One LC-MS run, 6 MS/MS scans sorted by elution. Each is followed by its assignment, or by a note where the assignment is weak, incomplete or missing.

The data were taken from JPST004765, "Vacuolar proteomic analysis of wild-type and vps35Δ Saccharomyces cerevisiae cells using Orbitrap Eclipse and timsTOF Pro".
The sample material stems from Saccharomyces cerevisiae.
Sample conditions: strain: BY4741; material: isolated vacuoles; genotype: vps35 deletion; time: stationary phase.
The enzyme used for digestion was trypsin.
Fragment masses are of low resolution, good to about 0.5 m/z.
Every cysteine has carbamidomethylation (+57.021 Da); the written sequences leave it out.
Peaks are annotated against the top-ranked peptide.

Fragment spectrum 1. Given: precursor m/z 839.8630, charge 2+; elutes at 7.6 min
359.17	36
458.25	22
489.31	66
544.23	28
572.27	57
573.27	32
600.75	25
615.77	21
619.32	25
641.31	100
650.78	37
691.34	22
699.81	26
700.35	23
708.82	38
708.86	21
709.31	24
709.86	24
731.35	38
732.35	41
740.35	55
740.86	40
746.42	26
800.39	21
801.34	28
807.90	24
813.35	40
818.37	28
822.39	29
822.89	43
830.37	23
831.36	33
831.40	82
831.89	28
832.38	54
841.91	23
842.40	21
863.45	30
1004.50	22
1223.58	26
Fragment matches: y4 (489.31), y6 +EQ (746.42), y12^2 (740.35), b5 (572.27), b7 +M(ox)V (818.37), b7-H2O (800.39), b7-NH3 (801.34), a5 (544.23), a6 (691.34)
Suggested sequence: AQEQDM(ox)VDEQNEVK
Assignment confidence: probable, 90%
Calculated mass: 1677.7152 Da; Precursor neutral mass: 1677.711 Da

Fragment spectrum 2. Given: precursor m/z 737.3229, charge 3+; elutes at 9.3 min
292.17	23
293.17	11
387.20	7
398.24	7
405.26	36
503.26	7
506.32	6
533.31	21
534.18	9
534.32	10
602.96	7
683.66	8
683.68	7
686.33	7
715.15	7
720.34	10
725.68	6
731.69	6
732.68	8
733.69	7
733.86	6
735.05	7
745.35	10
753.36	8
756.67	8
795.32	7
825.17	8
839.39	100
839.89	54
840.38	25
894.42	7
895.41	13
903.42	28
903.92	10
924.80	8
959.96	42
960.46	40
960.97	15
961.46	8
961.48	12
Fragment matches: y14^2 (839.39), y15^2 +Q (903.42), y15^3 (602.96), y16^2 +L (959.96), b2 +YQ (292.17), b3 +L (405.26), b4 +Q (533.31), b6 +PD (745.35), y15-H2O^2 (894.42), b3-H2O (387.20), parent-H2O^3 (731.69), b4 M+1 (534.18)
Suggested sequence: YQLQPDDSHYDEEREASK
Assignment confidence: uncertain, 60%
Precursor neutral mass: 2208.947 Da

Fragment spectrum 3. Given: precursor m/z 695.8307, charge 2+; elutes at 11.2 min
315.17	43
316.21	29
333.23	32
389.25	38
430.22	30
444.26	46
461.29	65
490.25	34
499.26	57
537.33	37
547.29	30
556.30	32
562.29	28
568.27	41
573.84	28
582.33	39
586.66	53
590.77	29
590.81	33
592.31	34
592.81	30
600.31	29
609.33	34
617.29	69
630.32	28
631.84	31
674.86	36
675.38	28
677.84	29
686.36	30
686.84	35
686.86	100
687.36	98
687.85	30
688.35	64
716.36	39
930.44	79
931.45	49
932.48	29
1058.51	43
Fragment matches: y2 +WK (333.23), y3 +Q (461.29), y5 +VD (675.38), y9^2 (573.84), b5 (617.29), b6 +V (716.36), b8 +VD (930.44), b9 +Q (1058.51), y2-H2O (315.17), b5-NH3 (600.31), parent-H2O^2 (686.86), b8 M+1 (931.45)
Suggested sequence: EDRSEVVDQWK
Assignment confidence: secure, 99%
Calculated mass: 1389.6525 Da; Precursor neutral mass: 1389.647 Da

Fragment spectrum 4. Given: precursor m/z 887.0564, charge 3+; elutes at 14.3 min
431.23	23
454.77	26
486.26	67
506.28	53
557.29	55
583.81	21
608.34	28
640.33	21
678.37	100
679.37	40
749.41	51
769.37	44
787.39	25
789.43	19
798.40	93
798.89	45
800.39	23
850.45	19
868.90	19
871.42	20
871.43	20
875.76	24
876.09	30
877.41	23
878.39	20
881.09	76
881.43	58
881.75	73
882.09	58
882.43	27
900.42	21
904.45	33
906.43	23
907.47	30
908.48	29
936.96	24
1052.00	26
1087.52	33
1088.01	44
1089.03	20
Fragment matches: y4 (506.28), y6 +AT (678.37), y7 +A (749.41), y8 +T (850.45), y9 +G (907.47), y16^2 (871.42), y17^2 +M (936.96), y19^2 +TE (1052.00), y20^2 +A (1087.52), b4 (486.26), b5 +A (557.29), b7 +TE (787.39), b6-H2O (640.33), b8-H2O (900.42), y14^2 or b7-H2O (769.37), parent-H2O^3 (881.09), y6 M+1 (679.37)
Suggested sequence: ELNEATEMFGKEDEEGTAATETEK
Assignment confidence: probable, 90%
Calculated mass: 2658.1491 Da; Precursor neutral mass: 2658.147 Da

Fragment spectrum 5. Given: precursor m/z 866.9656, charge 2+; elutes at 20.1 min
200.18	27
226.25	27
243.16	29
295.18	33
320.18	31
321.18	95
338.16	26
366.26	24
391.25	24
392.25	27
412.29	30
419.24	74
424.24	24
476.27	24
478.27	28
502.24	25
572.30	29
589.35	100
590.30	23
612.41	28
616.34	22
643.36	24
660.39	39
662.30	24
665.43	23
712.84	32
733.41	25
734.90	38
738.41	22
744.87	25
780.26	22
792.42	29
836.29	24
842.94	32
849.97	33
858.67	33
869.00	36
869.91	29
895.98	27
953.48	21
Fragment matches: y7 (733.41), y8^2 +N (424.24), b3 +(pyro)-QAH (320.18), b4 +V (419.24), b5 +G (476.27), b6 +I (589.35), b7 +A (660.39), y2-NH3 (243.16), b6-NH3 (572.30), b7-NH3 (643.36), a4 (391.25), b6 M+1 (590.30)
Suggested sequence: (pyro)-QAHVGIALLNGTEEGLK
Assignment confidence: probable, 90%
Calculated mass: 1731.9155 Da; Precursor neutral mass: 1731.917 Da

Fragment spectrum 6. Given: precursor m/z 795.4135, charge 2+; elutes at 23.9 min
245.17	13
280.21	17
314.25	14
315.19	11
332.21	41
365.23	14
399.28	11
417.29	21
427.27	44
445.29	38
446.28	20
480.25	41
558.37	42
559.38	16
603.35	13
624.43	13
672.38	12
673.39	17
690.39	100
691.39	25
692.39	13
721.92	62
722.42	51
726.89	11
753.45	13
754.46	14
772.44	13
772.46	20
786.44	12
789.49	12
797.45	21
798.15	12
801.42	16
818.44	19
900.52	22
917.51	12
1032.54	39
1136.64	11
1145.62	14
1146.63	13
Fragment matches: y3 +MSK (365.23), y4 +D (480.25), y6 +PL (690.39), y7 +Q (818.44), y8 +V (917.51), y9 +D (1032.54), y10 +L (1145.62), y13^2 +PSL (721.92), b2 +FP (245.17), b3 +S (332.21), b4 +L (445.29), b5 +L (558.37), b6 +D (673.39), b7 +V (772.46), b8 +Q (900.52), y6-H2O (672.38), y7-NH3 (801.42), b3-H2O (314.25), b4-H2O (427.27), b7-H2O (754.46), a4 (417.29), parent-H2O^2 (786.44), b5 M+1 (559.38), y6 M+1 (691.39), y10 M+1 (1146.63)
Suggested sequence: FPSLLDVQPLDMSK
Assignment confidence: secure, 99%
Calculated mass: 1588.8171 Da; Precursor neutral mass: 1588.812 Da